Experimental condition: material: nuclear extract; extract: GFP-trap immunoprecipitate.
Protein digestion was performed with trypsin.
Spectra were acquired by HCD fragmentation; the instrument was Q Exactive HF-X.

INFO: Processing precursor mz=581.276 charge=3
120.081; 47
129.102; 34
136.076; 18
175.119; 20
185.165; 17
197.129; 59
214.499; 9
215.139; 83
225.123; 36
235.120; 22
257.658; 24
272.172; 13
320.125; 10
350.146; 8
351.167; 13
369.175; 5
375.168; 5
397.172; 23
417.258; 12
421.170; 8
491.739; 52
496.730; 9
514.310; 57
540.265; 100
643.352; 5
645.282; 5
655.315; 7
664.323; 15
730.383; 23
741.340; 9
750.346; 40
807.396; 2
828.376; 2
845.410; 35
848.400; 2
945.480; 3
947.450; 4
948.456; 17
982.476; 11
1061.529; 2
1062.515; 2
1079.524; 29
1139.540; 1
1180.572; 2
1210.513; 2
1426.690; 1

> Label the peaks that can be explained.
175.119 (y1) | 417.258 (y4) | 514.310 (y5) | 257.658 (y5++) | 643.352 (y6) | 730.383 (y7) | 845.410 (y8) | 982.476 (y9) | 491.739 (y9++) | 1079.524 (y10) | 540.265 (y10++) | 1180.572 (y11) | 664.323 (y12++) | 750.346 (y14++) | 655.315 (y12-H2O++) | 741.340 (y14-H2O++) | 225.123 (b2-H2O) | 397.172 (b4-H2O) | 645.282 (b6-H2O) | 215.139 (a2) | 235.120 (internal PH) | 320.125 (internal GDF) | 350.146 (internal PHD) | 421.170 (internal GDFT) | 120.081 (imm. F)

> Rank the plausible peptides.
ELGDFTPHDSEPGKGR
ID confidence: secure
Other possibilities: none in contention

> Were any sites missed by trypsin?
1 (after K14).